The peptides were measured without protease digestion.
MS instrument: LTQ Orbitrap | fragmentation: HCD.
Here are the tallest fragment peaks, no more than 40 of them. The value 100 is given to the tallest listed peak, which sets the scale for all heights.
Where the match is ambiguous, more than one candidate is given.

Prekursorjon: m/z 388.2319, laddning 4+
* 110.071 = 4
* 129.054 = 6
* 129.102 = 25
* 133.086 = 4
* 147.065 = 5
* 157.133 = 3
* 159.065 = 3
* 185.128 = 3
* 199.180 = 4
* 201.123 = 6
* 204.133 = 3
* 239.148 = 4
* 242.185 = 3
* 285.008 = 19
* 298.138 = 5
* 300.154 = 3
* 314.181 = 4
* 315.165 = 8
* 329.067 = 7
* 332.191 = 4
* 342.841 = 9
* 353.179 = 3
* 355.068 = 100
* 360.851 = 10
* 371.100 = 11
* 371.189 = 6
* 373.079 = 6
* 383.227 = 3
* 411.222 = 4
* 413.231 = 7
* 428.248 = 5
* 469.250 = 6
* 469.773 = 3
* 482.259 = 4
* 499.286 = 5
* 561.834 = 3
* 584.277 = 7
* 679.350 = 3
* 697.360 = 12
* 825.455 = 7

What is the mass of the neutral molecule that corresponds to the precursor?
Neutral mass = 4 × (m/z − 1.00728) = 1548.898 Da.

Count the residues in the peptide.
Number of residues: 14.

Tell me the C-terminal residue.
Lysine (K).

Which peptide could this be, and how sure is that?
KADIALIKIDHQGK, almost certain

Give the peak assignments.
204.133 y2 +GK
332.191 y3 +Q
469.250 y4 +H
584.277 y5 +D
697.360 y6 +I
825.455 y7 +K
413.231 y7^2
469.773 y8^2 +I
561.834 y10^2 +AL
315.165 b3 +KAD
428.248 b4 +I
499.286 b5 +A
129.102 y1-H2O
314.181 y3-H2O
679.350 y6-H2O
298.138 b3-NH3
411.222 b4-NH3
482.259 b5-NH3
300.154 int ADI
371.189 int ADIA
110.071 imm(H)

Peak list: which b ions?
b3, b4 and b5.